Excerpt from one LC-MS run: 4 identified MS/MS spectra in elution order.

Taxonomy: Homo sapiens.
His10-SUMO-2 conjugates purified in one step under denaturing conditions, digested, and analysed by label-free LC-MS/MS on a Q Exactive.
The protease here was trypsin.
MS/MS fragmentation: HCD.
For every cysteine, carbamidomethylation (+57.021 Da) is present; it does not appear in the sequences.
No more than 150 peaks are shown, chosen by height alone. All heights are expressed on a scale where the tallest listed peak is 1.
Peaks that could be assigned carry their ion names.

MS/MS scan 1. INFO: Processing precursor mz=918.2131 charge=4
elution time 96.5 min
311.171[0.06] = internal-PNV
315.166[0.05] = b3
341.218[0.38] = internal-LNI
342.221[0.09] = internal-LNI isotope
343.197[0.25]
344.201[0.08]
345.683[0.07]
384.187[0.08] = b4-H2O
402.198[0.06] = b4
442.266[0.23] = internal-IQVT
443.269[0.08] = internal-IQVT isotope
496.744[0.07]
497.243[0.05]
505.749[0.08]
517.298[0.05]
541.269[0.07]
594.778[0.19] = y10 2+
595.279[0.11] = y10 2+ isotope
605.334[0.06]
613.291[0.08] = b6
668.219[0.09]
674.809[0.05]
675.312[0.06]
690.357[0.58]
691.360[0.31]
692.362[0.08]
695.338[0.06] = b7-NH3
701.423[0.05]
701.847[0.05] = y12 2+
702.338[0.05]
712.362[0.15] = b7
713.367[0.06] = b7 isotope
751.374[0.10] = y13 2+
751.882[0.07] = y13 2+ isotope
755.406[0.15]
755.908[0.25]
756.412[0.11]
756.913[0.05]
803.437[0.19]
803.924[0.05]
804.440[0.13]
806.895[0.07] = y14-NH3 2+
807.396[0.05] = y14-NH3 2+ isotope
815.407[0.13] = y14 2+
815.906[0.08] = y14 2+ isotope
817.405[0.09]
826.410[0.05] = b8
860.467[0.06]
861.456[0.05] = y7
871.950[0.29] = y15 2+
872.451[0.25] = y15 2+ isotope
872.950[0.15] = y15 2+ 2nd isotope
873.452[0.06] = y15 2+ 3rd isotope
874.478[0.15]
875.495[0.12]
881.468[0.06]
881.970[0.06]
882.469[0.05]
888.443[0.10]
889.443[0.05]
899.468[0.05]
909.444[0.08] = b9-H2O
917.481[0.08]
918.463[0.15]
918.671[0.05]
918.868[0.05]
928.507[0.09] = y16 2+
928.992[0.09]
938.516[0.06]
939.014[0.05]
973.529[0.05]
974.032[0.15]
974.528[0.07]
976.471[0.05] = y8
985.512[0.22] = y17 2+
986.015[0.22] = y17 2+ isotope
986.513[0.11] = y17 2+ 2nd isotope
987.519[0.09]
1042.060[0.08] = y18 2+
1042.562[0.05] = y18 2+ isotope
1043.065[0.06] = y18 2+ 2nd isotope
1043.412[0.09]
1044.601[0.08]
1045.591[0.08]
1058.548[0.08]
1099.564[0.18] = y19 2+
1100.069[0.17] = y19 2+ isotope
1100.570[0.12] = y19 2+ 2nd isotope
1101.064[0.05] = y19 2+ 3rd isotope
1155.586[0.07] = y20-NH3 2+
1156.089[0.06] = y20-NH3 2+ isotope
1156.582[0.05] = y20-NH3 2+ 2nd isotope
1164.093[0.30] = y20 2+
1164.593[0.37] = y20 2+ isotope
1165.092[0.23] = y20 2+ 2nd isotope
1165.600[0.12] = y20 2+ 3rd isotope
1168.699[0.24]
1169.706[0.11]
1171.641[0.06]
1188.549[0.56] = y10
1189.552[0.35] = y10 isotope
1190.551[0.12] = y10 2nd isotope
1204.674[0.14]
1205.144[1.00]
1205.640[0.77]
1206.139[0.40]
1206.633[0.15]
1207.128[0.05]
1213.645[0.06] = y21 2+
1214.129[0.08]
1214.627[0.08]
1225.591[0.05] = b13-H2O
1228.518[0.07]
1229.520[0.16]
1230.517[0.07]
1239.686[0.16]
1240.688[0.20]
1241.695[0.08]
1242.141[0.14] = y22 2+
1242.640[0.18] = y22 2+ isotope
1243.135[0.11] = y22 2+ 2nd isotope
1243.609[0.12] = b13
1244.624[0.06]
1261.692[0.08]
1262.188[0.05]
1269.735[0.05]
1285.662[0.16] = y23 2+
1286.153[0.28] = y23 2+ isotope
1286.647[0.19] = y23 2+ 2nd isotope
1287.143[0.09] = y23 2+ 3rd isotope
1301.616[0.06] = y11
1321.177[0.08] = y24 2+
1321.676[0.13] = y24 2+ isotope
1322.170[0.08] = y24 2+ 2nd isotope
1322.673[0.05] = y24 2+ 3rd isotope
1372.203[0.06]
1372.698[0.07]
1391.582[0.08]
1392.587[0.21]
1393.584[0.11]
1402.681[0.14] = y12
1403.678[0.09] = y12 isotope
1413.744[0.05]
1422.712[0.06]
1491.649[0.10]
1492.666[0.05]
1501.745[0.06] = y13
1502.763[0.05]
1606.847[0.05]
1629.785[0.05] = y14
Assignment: INSSPNVNTTASGVEDLNIIQVTIPDDDNERLSK at M+1
ID confidence: high, 90%
Bond coverage: 22 of 33 | Protein: General transcription factor II-I (GTF2I, P78347) | Residues: 828-861 | Taxon: Homo sapiens

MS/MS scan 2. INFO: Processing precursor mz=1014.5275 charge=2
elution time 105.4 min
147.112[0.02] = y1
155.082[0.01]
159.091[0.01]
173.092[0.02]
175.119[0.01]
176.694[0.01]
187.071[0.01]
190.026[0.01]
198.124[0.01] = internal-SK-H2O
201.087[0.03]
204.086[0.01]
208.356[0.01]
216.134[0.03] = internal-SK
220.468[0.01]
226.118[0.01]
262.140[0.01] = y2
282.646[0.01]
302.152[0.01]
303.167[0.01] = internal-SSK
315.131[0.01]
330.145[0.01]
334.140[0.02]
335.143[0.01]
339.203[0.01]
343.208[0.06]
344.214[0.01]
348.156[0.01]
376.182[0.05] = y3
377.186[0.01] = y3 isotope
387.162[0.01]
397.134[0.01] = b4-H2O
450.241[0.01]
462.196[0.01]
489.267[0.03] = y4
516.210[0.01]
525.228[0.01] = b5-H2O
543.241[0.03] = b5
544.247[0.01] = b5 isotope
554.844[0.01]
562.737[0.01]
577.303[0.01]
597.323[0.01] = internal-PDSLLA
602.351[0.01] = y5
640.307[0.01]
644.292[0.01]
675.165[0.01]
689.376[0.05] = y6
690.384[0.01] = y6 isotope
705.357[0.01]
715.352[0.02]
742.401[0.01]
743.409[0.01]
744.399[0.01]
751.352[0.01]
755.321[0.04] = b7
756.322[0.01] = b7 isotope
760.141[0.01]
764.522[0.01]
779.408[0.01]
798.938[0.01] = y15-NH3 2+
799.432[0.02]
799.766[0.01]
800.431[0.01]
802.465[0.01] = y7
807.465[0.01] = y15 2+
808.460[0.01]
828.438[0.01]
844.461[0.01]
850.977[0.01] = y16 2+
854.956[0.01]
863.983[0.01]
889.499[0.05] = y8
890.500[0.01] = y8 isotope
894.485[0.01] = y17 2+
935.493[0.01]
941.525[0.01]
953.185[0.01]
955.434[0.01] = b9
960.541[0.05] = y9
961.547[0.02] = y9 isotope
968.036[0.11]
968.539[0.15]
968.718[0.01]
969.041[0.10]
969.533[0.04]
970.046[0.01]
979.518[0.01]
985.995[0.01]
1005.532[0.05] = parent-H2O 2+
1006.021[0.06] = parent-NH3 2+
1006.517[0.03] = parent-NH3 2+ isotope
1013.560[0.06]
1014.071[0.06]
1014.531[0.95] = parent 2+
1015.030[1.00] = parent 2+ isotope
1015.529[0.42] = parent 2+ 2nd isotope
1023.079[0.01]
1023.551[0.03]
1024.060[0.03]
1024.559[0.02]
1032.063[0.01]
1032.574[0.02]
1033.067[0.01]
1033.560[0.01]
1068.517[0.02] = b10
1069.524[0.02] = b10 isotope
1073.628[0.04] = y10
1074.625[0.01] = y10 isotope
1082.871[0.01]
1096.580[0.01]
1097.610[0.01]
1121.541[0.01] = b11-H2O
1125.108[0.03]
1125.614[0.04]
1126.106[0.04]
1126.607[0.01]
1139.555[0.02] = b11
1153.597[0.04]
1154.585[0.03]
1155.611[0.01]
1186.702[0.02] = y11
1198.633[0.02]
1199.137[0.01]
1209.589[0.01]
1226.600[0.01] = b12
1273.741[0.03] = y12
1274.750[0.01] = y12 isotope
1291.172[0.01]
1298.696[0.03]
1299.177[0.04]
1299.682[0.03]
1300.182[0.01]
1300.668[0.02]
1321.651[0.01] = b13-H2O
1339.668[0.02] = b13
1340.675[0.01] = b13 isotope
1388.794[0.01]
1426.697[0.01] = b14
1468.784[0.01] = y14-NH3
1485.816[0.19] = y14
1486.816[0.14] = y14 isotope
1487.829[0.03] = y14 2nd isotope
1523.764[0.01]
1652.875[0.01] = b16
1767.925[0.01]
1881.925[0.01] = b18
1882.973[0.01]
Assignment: [Gln->pyro-Glu]-QESSKPDSLLASISLLNDK
ID confidence: very high, 99%
Bond coverage: 16 of 18 | Protein: Zinc finger protein 518A (ZNF518A, Q6AHZ1) | Residues: 688-706 | Taxon: Homo sapiens

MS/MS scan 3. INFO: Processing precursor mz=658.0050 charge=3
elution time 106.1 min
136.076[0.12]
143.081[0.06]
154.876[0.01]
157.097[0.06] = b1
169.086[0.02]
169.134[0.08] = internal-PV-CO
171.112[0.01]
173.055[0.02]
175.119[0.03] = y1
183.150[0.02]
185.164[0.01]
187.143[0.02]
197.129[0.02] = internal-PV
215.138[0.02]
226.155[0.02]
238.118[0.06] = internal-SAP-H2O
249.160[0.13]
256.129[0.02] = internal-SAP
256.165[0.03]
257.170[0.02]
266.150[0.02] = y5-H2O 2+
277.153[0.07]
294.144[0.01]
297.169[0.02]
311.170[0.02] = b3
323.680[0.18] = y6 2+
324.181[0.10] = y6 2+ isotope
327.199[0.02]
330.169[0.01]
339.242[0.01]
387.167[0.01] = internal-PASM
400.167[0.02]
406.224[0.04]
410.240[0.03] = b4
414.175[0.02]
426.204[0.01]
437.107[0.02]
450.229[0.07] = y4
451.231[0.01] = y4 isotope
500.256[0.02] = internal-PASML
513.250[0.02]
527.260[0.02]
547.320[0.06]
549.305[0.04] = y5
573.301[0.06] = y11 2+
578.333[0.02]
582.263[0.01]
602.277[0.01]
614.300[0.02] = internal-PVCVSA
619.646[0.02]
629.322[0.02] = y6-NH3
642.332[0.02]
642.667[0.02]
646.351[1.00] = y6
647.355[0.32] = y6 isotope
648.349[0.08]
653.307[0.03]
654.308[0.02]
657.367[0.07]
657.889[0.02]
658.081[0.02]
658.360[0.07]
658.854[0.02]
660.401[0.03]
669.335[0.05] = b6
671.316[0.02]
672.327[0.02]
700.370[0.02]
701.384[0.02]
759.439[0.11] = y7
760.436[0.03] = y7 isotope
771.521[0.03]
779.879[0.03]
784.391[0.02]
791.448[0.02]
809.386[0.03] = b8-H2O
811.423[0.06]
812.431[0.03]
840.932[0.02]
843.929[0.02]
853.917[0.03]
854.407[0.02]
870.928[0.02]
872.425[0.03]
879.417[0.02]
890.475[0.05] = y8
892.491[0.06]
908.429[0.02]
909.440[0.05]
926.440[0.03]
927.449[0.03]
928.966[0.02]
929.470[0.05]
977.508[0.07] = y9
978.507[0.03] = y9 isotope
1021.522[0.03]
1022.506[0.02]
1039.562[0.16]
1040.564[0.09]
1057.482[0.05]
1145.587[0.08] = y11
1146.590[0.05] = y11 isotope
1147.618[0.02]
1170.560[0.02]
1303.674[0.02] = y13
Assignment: [Carbamyl]-LGPVCVSAPASMLPVTSSR
ID confidence: very high, 99%
Bond coverage: 12 of 18 | Protein: PR domain zinc finger protein 2 (PRDM2, Q13029) | Residues: 714-732 | Taxon: Homo sapiens

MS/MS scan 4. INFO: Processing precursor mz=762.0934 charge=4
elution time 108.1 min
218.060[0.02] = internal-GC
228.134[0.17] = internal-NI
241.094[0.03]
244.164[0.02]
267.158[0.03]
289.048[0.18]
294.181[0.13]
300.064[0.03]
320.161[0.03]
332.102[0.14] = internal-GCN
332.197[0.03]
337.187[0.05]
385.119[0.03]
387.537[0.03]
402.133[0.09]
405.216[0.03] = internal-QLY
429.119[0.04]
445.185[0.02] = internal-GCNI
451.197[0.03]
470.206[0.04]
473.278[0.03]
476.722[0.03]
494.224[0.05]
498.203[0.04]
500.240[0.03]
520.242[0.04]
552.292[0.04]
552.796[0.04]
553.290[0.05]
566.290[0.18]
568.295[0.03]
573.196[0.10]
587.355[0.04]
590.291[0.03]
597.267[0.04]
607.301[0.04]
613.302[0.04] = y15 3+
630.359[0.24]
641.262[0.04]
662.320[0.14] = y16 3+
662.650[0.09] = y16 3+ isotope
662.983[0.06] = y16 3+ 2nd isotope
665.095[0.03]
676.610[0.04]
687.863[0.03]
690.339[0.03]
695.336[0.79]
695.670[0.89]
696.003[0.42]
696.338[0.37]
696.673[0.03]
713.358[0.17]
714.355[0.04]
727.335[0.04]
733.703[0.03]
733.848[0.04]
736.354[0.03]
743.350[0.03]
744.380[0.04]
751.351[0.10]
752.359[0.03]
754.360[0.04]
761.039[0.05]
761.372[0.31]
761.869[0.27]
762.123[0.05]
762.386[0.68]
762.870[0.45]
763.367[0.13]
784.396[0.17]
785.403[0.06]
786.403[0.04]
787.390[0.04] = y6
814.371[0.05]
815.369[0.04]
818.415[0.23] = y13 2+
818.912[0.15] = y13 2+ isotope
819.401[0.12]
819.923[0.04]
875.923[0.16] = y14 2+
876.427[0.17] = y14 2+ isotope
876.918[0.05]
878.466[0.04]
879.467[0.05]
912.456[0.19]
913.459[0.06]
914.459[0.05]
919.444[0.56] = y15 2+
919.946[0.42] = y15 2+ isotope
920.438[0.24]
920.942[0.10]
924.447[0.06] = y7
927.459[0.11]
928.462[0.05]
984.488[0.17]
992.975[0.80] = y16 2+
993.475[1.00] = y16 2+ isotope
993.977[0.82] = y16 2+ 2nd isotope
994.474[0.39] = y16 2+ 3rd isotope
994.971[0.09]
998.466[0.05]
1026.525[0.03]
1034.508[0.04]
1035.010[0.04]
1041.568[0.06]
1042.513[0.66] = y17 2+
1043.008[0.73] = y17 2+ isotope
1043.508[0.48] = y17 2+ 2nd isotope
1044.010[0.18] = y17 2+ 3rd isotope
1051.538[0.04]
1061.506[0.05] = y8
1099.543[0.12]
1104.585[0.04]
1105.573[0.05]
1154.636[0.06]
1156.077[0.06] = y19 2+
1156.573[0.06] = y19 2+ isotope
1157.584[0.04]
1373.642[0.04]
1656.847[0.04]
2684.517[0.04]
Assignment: CELN[Deamidated]GCNIVFSDLGQLYHHEAQHFR
ID confidence: high, 85%
Bond coverage: 9 of 24 | Protein: Zinc finger protein Rlf (RLF, Q13129) | Residues: 773-797 | Taxon: Homo sapiens